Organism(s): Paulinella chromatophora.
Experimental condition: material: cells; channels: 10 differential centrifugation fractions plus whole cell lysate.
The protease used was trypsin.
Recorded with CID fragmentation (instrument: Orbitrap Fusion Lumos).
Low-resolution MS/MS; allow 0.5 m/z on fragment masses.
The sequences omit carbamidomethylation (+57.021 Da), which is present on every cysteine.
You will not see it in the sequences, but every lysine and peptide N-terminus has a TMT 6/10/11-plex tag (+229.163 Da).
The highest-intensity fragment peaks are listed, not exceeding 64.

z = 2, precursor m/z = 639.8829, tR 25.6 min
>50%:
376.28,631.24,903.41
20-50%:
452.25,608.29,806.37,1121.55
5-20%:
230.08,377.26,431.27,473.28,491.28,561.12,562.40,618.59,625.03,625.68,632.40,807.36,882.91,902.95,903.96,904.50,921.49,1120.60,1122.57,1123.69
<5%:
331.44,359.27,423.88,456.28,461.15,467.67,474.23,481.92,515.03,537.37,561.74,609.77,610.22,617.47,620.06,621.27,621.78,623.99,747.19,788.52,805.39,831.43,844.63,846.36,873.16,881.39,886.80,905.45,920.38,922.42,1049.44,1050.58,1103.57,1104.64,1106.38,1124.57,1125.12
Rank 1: SRPFADK (prob. 0.90)
Calculated monoisotopic mass: 1277.7498 Da
Error: +1.2 ppm
Bonds covered: 5 of 6
Neutral mass: 1277.751 Da
What each peak is:
376.28	y1+
377.26	y1+ iso1
452.25	b6++
456.28	b2-NH3+
473.28	b2+
481.92	y6++
491.28	y2+
562.40	y3+
631.24	prec-H2O++
806.37	y5+
807.36	y5+ iso1
903.41	b6+